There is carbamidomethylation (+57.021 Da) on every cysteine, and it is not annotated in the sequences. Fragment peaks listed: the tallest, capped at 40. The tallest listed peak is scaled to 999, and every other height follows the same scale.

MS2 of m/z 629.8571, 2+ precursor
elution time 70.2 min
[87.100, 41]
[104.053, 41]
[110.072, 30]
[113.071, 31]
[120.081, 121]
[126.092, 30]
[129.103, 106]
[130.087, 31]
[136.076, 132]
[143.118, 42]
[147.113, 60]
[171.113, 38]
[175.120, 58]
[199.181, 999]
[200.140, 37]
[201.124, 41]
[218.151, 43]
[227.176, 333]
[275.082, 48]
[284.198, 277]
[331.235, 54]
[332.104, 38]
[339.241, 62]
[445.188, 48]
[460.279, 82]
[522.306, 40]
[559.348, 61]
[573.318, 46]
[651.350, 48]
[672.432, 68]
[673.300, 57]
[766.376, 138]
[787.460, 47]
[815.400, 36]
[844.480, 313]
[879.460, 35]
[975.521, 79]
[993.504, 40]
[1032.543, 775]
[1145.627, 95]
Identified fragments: a2 199.181, y10 1032.543, b2 227.176, y8 844.480, b3 284.198, y1-H2O 129.103, y11 1145.627, y4 460.279, y9 975.521, y6 672.432, y5 559.348, y1 147.113, y3 331.235, y7 787.460, y11++ 573.318, y2 218.151, internal LG-CO 143.118, imm. M 104.053, y2-NH3 201.124, internal LG 171.113, y2-H2O 200.140, y1-NH3 130.087
Candidate sequences:
1. ILGMGDIVELAK	0.99
Modified residues: none
Formula: C56H99N13O17S
Precursor error: -0.5 ppm
Share of listed intensity explained: 78%
Cleavages seen: 11 of 11
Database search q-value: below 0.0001
Stretches of unproven order: none

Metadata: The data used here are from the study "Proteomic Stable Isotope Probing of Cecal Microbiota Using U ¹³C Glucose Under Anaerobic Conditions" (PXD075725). Sample details: organism: mouse cecal microbiota; treatment: 100% U-13C glucose labelling; medium: deoxygenated M9 medium with 0.3 g/L sodium thioglycolate; setting: anaerobic incubation. Enzyme: trypsin. Which instrument and fragmentation? Orbitrap Fusion Lumos and HCD.